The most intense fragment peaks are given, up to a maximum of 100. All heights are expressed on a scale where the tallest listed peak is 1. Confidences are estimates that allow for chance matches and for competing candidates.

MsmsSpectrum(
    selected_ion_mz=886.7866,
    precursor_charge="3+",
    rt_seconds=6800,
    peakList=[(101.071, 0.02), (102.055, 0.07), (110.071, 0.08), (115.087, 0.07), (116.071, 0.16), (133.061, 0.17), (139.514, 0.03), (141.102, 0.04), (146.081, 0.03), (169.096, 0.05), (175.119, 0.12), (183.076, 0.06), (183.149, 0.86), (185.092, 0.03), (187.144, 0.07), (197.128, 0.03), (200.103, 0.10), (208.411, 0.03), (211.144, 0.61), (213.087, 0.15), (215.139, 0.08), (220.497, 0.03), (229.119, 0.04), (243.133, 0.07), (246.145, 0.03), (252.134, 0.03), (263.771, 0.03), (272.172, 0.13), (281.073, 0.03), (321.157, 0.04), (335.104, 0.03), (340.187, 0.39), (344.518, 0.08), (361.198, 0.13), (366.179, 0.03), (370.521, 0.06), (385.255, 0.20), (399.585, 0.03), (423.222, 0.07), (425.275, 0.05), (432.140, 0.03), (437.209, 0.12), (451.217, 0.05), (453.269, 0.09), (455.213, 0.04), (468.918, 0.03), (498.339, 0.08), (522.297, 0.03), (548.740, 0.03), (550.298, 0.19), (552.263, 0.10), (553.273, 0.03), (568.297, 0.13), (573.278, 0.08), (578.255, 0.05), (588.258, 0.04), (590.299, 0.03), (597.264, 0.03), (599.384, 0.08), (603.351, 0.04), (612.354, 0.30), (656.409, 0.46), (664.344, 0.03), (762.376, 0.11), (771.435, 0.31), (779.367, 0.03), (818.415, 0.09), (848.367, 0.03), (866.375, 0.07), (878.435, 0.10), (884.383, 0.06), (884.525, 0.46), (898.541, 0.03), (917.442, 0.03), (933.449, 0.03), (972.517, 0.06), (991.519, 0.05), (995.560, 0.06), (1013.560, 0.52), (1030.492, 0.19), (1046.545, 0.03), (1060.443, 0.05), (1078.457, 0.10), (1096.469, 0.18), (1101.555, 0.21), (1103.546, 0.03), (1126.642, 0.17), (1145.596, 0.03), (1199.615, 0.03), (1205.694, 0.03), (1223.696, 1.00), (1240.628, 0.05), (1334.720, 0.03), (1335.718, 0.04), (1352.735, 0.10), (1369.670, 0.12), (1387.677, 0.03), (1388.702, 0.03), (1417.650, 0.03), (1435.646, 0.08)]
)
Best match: AQC(diox)LAHDLPDPLEPLEIDGTLLPR
Match confidence: strong, 90%
Chemical formula: C116H188N30O39S; Calculated mass: 2657.3371 Da; Precursor error: +0.3 ppm; Explained intensity: 74%; Protein match: Glycerol-3-phosphate acyltransferase (plsB, P58130); Stretches of unproven order: A1-Q2, L4-L8, P9-D10
Peak annotations:
  101.07 Q immonium
  102.06 E immonium
  110.07 H immonium
  175.12 y1
  183.08 b2-NH3
  183.15 int(LP-CO)
  185.09 int(PD-CO)
  187.14 int(TL-CO)
  197.13 int(TL-H2O)
  200.10 b2
  211.14 int(LP)
  213.09 int(PD)
  215.14 int(TL)
  229.12 int(DL)
  243.13 int(LE)
  272.17 y2
  335.10 b3
  340.19 int(PLE)
  366.18 int(HDL)
  385.26 y3
  423.22 int(LPDP)
  425.28 int(TLLP)
  453.27 int(LEPL)
  455.21 int(DPLE)
  498.34 y4
  548.74 b10²⁺
  552.26 int(PDPLE)
  568.30 int(PLEID)
  588.26 b11-H2O²⁺
  597.26 b11²⁺
  599.38 y5
  603.35 y11-H2O²⁺
  612.35 y11²⁺
  656.41 y6
  771.44 y7
  866.38 b8-H2O
  884.38 b8
  884.53 y8
  995.56 y9-H2O
  1013.56 y9
  1030.49 b19²⁺
  1078.46 b10-H2O
  1096.47 b10
  1126.64 y10
  1205.69 y11-H2O
  1223.70 y11
  1334.72 y12-H2O
  1335.72 y12-NH3
  1352.74 y12
  1417.65 b13-H2O
  1435.65 b13

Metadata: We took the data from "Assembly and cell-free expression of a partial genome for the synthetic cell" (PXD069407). Sample details: material: cell-free expression reaction (PURE system); time: 16 h at 37 °C; extract: tryptic digest. Enzyme used for proteolysis: trypsin. Analysis was carried out on Q Exactive.